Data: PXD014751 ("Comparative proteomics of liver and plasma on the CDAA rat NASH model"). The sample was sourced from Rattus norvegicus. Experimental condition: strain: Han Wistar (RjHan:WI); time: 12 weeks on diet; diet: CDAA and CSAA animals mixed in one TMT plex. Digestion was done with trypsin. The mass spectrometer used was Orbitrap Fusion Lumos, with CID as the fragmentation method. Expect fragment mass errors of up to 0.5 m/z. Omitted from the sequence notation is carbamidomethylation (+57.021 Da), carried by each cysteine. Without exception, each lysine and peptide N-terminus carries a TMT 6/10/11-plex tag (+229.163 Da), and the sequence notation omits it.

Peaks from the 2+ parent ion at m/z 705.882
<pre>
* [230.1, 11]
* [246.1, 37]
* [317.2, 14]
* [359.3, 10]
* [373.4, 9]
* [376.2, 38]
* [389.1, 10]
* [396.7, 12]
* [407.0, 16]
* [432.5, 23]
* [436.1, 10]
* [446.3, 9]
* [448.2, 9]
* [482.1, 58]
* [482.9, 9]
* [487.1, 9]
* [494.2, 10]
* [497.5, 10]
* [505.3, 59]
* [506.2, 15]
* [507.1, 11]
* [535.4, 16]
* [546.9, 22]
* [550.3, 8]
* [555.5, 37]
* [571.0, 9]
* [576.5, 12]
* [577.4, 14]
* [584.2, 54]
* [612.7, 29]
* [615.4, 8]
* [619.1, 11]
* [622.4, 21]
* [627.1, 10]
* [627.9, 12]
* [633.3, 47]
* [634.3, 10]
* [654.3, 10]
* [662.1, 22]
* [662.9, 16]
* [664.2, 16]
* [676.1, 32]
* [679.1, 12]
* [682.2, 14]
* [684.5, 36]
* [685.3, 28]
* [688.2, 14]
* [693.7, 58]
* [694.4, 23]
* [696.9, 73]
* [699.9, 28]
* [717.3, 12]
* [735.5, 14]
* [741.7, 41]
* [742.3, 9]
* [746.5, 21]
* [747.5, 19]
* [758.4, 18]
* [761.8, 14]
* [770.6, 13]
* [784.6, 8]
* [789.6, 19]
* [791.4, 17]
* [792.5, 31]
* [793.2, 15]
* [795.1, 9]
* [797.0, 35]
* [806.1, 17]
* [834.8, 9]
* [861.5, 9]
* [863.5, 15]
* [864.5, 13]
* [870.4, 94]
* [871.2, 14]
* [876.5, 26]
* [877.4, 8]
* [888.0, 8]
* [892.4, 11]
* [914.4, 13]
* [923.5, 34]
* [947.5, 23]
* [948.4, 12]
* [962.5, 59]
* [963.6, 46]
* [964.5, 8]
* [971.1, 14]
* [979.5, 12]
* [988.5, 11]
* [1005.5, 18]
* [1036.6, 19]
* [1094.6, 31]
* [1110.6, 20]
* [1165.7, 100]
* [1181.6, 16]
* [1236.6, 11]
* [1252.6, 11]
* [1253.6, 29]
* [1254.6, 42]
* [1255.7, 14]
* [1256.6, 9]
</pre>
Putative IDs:
- SFASLGMLEAR	99%
Chemical formula: C59[13C]4H104N15[15N]O18S; Calculated monoisotopic mass: 1409.7540 Da; Bond coverage: 10 of 10; Protein match: Dipeptidyl peptidase 1 (Ctsc, P80067); Taxon: Rattus norvegicus; Cleavage: one end was not made by the enzyme; Order not shown by the fragments: none
Fragment annotation:
ion	m/z
y2	246.1
b1	317.2
b2-H2O	446.3
b3	535.4
b4	622.4
parent-H2O++	696.9
b5	735.5
y7	789.6
b6	792.5
y8	876.5
y8 13C	877.4
b7	923.5
y9	947.5
y9 13C	948.4
b8	1036.6
y10	1094.6
b9	1165.7
b10	1236.6